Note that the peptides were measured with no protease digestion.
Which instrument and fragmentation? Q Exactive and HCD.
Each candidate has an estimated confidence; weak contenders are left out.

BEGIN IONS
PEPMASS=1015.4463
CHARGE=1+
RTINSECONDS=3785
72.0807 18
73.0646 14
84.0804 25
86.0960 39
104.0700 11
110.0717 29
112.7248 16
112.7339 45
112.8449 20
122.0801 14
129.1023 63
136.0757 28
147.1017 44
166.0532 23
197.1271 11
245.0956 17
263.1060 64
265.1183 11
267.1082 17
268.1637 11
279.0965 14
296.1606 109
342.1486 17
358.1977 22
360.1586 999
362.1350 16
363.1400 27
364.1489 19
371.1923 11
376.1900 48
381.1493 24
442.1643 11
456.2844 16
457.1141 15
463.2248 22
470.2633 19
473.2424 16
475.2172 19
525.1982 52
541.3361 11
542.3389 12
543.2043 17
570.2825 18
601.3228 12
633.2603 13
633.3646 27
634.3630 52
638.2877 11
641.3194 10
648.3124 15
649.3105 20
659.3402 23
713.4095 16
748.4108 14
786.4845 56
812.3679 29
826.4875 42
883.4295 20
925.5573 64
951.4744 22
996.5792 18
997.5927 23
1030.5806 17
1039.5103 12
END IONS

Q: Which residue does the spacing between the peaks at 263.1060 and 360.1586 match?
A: The gap amounts to 97.0526; the matching residue is proline (P) at residue mass 97.0528.

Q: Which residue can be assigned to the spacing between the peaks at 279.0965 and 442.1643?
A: The spacing comes out at 163.0678. That corresponds to tyrosine (Y), residue mass 163.0633.

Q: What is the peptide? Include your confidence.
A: YDYTIPPM(ox) (0.99)

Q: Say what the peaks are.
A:
166.0532 y1
263.1060 y2
360.1586 y3
473.2424 y4
279.0965 b2
442.1643 b3
543.2043 b4
245.0956 y2-18
296.1606 y3-64
342.1486 y3-18
525.1982 b4-18
638.2877 b5-18
265.1183 int YT
86.0960 immonium L/I
136.0757 immonium Y

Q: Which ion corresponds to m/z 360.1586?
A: Assignment for m/z 360.1586: y3, i.e. the last 3 residues (PPM), charge 1+.

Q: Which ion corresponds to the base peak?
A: The ion at m/z 360.1586 is y3, corresponding to the last 3 residues (PPM), charge 1+.

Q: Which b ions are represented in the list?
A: b2, b3 and b4.

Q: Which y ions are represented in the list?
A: y1, y2, y3 and y4.